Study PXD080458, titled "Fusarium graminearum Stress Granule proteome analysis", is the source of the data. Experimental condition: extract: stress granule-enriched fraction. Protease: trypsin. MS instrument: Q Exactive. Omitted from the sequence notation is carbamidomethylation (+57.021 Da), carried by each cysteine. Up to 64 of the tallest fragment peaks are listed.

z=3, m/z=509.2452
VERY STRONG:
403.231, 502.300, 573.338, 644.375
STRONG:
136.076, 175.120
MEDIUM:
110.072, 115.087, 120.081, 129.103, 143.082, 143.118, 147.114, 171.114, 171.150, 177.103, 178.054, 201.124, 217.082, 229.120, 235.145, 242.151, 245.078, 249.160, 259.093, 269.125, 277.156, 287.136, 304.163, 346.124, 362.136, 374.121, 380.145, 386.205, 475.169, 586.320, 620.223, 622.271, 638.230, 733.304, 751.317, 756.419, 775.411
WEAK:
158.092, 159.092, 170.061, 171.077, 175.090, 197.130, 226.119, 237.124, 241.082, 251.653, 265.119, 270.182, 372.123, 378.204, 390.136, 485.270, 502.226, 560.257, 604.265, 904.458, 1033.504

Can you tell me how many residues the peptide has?
A total of 13 residues.

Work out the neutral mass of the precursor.
The calculation (m/z − 1.00728) × 3 returns 1524.714 Da.

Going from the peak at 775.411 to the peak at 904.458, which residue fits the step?
The step is 129.047; glutamate (E) has residue mass 129.043 and matches it.

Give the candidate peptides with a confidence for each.
  IYTDEEMAAVVER - high, 99%

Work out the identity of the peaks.
115.087 int AA-CO; 136.076 immonium Y; 143.082 int AA; 143.118 int AV-CO; 158.092 y1-NH3; 171.114 int AV; 175.120 y1; 201.124 int VE-CO; 217.082 int TD; 229.120 int VE; 237.124 int YT-CO; 241.082 int EE-H2O; 242.151 int AAV; 245.078 int DE; 249.160 a2; 251.653 y4++; 259.093 int EE; 265.119 int YT; 270.182 int AVV; 277.156 b2; 287.136 y2-NH3; 304.163 y2; 346.124 int TDE; 362.136 int YTD-H2O; 372.123 int EEM-H2O; 374.121 int DEE; 378.204 b3; 380.145 int YTD; 386.205 y3-NH3; 390.136 int EEM; 403.231 y3; 475.169 int TDEE; 485.270 y4-NH3; 502.300 y4; 573.338 y5; 604.265 b5-H2O; 622.271 b5; 644.375 y6; 733.304 b6-H2O; 751.317 b6; 775.411 y7; 904.458 y8; 1033.504 y9

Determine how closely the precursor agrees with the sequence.
The calculated value is m/z 509.2449, and the resulting error is +0.5 ppm.